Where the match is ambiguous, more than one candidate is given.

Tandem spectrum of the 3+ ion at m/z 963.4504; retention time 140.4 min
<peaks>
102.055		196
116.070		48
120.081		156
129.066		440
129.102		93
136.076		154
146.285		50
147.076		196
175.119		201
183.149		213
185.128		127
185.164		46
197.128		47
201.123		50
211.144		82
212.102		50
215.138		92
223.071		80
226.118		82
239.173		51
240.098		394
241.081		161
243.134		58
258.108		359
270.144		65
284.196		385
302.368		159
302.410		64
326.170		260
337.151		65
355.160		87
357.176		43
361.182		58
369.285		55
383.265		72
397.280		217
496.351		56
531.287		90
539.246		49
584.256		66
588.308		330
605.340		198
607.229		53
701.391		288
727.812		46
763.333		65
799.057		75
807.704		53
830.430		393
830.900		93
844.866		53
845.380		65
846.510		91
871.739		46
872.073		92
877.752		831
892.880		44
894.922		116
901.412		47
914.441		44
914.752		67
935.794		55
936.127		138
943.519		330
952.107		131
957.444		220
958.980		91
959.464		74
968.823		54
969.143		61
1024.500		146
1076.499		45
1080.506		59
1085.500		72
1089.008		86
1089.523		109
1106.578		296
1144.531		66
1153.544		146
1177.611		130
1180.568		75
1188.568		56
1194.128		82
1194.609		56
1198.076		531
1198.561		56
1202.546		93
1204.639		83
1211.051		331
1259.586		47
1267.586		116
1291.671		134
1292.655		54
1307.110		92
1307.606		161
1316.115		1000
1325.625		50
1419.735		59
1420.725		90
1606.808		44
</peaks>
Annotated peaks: y1 = 175.119 | y3 = 361.182 | y5 = 531.287 | y6 = 588.308 | y7 = 701.391 | y8 = 830.430 | y9 = 943.519 | y10 = 1106.578 | y11 = 1177.611 | y12 = 1291.671 | y13 = 1419.735 | y16++ = 894.922 | y17++ = 958.980 | y18++ = 1024.500 | y19++ = 1089.008 | y20++ = 1153.544 | y21++ = 1211.051 | y22++ = 1267.586 | y23++ = 1316.115 | y23+++ = 877.752 | b2 = 258.108 | b3 = 355.160 | y19-NH3++ = 1080.506 | y20-H2O++ = 1144.531 | y21-NH3++ = 1202.546 | y23-H2O++ = 1307.110 | y23-NH3++ = 1307.606 | b2-H2O = 240.098 | b2-NH3 = 241.081 | b3-H2O = 337.151 | a1 = 102.055 | precursor-H2O+++ = 957.444 | internal PL-CO = 183.149 | internal PL = 211.144 | internal LE-CO = 215.138 | internal E[+21.9819]A = 223.071 | internal QP = 226.118 | internal LE = 243.134 | internal PLD = 326.170 | internal ELGG = 357.176 | internal PLDEE = 584.256 | Imm-F = 120.081 | Imm-Y = 136.076 | y19++ isotope = 1089.523 | y12 isotope = 1292.655 | y13 isotope = 1420.725
Ranked matches:
* EQPLDEEMKEAFQNAYLELGGLGER + a sodium ion in place of a proton (+21.982 Da) (site open), probability 0.90
Neutral mass: 2887.329 Da

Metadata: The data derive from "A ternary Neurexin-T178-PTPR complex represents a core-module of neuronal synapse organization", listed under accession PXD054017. Species listed for the study: Mus musculus and Rattus norvegicus. Conditions of this sample: material: brain membrane fraction; treatment: none (input membranes); method: Q Exactive HF-X, HCD top25. The protease used was trypsin. Fragmentation mode: HCD.